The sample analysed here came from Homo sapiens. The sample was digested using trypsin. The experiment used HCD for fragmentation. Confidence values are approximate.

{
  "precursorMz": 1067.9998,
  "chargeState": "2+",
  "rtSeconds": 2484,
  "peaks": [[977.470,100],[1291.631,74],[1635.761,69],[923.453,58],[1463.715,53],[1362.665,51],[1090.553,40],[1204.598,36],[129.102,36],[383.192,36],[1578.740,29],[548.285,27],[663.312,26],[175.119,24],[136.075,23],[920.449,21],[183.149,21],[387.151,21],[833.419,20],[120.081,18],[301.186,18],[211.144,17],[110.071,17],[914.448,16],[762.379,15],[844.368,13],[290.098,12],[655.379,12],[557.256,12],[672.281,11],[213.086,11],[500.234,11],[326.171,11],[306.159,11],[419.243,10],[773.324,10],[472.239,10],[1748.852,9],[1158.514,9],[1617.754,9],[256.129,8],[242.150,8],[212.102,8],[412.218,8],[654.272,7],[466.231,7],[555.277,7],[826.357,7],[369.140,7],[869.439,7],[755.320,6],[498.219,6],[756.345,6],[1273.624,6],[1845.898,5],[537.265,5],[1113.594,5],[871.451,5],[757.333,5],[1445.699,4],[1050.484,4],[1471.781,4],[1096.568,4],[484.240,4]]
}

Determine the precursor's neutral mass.
A neutral mass of 2133.985 Da follows from (m/z − 1.00728) × 2.

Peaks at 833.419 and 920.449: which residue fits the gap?
Delta = 87.030; match: serine (S) (residue mass 87.032).

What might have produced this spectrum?
#1 SSDPLGDTASNLGSAVDELMR (almost certain, 99%)

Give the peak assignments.
y1 = 175.119, y2 = 306.159, y3 = 419.243, y4 = 548.285, y5 = 663.312, y6 = 762.379, y7 = 833.419, y8 = 920.449, y9 = 977.470, y10 = 1090.553, y11 = 1204.598, y12 = 1291.631, y13 = 1362.665, y14 = 1463.715, y15 = 1578.740, y16 = 1635.761, y17 = 1748.852, y18 = 1845.898, y18 2+ = 923.453, b3 = 290.098, b4 = 387.151, b5 = 500.234, b6 = 557.256, b7 = 672.281, b8 = 773.324, b9 = 844.368, y10-NH3 2+ = 537.265, y12-H2O = 1273.624, y14-H2O = 1445.699, y16-H2O = 1617.754, y18-H2O 2+ = 914.448, b4-H2O = 369.140, b7-H2O = 654.272, b8-H2O = 755.320, b9-H2O = 826.357, a5 = 472.239, internal PL-CO = 183.149, internal PL = 211.144, internal DP = 213.086, internal DPL = 326.171, internal DPLG = 383.192, internal PLGDT = 484.240, internal PLGDTA = 555.277

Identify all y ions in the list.
y1, y2, y3, y4, y5, y6, y7, y8, y9, y10, y11, y12, y13, y14, y15, y16, y17 and y18.

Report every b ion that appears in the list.
b3, b4, b5, b6, b7, b8 and b9.

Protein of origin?
E3 ubiquitin-protein ligase HUWE1 (HUWE1, Q7Z6Z7), residues 648 to 668.

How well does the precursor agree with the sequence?
Since the calculated m/z is 1067.9997, the error works out to +0.1 ppm.